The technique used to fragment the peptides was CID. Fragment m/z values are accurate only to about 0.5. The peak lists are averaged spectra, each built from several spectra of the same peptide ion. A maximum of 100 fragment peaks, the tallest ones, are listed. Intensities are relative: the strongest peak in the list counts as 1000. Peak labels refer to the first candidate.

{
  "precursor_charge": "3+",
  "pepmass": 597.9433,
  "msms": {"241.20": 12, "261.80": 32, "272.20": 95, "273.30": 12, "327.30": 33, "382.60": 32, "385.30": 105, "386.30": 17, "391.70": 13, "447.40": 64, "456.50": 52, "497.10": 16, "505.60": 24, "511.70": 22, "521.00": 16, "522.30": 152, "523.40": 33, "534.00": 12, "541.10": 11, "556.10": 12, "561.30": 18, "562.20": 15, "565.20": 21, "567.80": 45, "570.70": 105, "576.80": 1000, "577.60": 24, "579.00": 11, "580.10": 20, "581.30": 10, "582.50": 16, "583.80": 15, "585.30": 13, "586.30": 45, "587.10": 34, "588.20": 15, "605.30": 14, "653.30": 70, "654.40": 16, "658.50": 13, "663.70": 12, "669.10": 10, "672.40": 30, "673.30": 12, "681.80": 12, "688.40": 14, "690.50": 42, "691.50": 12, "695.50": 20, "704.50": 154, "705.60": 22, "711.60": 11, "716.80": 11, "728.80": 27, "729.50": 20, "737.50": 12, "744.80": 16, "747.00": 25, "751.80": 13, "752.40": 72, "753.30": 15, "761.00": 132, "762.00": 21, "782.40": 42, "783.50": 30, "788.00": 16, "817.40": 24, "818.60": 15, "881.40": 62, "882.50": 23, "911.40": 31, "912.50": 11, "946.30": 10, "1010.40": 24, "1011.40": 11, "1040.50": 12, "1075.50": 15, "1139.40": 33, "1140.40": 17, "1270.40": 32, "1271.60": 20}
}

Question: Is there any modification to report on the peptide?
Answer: Yes. Mods: oxidation on M1.

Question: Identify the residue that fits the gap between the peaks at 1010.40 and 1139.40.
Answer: Subtraction gives 129.00, which matches the residue mass of glutamate (E) (129.04).

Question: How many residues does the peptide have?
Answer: The peptide is 14 residues long.

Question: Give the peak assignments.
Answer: {"y4 2+": 261.80, "y2": 272.20, "y5 2+": 327.30, "y3": 385.30, "y3 M+1": 386.30, "y7-H2O 2+": 447.40, "y7 2+": 456.50, "y8-H2O 2+": 511.70, "y4": 522.30, "y4 M+1": 523.40, "b9 2+": 570.70, "y5": 653.30, "y5 M+1": 654.40, "b11 2+": 704.50, "b6": 752.40, "b6 M+1": 753.30, "b12 2+": 761.00, "y6": 782.40, "b7": 881.40, "b7 M+1": 882.50, "y7": 911.40, "y7 M+1": 912.50, "b8": 1010.40, "b8 M+1": 1011.40, "b9": 1139.40, "b9 M+1": 1140.40, "b10": 1270.40, "b10 M+1": 1271.60}

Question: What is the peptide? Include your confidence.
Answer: M(ox)RETAFEEEMHLPR
Posterior probability: 99%